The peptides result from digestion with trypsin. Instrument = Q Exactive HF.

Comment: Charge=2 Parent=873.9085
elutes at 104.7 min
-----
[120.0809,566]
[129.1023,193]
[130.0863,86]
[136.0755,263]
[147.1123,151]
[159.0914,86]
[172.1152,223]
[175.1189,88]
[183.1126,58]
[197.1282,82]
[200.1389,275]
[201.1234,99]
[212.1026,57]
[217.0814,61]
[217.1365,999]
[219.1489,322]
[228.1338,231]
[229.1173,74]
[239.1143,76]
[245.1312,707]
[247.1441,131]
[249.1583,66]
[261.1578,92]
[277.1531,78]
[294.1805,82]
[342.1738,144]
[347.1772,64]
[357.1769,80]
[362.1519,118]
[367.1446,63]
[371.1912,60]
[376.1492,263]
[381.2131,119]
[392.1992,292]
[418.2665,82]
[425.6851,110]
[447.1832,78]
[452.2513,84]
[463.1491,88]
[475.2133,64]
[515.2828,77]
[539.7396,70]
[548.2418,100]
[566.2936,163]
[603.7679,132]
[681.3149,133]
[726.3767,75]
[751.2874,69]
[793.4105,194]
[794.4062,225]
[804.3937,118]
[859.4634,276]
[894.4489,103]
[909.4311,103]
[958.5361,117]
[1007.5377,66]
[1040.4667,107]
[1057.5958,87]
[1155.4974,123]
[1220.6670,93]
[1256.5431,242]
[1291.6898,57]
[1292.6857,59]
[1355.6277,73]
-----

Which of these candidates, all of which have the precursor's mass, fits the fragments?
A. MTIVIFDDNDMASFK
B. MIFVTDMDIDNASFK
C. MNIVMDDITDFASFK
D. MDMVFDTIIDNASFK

Answer: B, MIFVTDMDIDNASFK. The b and y ion matches total 4 for A, 13 for B, 4 for C and 7 for D.

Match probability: 0.99
Ions assigned:
* 120.0809 = imm. F
* 129.1023 = y1-H2O
* 130.0863 = y1-NH3
* 147.1123 = y1
* 183.1126 = int(VT-H2O)
* 201.1234 = int(VT)
* 217.0814 = int(TD)
* 217.1365 = a2
* 219.1489 = int(FV-CO)
* 229.1173 = int(DI)
* 245.1312 = b2
* 247.1441 = int(FV)
* 261.1578 = int(IF)
* 277.1531 = y2-NH3
* 294.1805 = y2
* 381.2131 = y3
* 392.1992 = b3
* 452.2513 = y4
* 463.1491 = int(TDMD)
* 566.2936 = y5
* 681.3149 = y6
* 794.4062 = y7
* 909.4311 = y8
* 1040.4667 = y9
* 1155.4974 = y10
* 1256.5431 = y11